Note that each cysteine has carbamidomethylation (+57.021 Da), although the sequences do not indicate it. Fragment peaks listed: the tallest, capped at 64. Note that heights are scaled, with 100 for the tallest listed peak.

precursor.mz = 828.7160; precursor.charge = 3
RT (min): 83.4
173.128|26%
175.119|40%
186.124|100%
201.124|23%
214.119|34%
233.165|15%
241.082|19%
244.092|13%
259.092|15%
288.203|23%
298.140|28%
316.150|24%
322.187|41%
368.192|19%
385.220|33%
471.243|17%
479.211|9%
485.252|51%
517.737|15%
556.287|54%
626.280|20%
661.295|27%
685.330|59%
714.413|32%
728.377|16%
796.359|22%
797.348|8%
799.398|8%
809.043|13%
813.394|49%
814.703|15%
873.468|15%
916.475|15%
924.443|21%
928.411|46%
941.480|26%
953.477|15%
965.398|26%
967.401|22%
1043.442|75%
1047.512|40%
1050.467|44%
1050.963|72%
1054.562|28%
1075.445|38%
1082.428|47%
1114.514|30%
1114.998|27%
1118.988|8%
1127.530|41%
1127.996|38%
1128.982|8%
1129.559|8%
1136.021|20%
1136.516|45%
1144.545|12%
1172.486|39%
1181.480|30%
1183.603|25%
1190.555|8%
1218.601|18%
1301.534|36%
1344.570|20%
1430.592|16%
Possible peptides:
* [Carbamyl]-NVKGIRDDIEEEDDQEAYFR - 95%
Modified residues: carbamylation on the N-terminus
Chemical formula: C104H158N30O41
Matched intensity: 56%
Organism: Homo sapiens
Fragment ions:
175.12	y1
186.12	int KG
241.08	int EE-H2O
244.09	int DQ
259.09	int EE
322.19	y2
368.19	b3-NH3
385.22	b3
471.24	b8^2
485.25	y3
556.29	y4
685.33	y5
796.36	y6-NH3
813.39	y6
924.44	b8-NH3
928.41	y7
941.48	b8
965.40	y15^2
1043.44	y8
1050.47	y17^2
1050.96	y17^2+i
1054.56	b9
1114.51	y18^2
1172.49	y9
1183.60	b10
1301.53	y10
1430.59	y11

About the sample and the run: The sample comes from Homo sapiens. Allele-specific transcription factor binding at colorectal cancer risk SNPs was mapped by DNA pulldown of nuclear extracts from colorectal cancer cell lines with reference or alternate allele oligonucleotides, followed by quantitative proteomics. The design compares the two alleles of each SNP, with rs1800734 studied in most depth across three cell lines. Sample conditions: strain: LoVo. The protease here was trypsin. Fragmentation by HCD.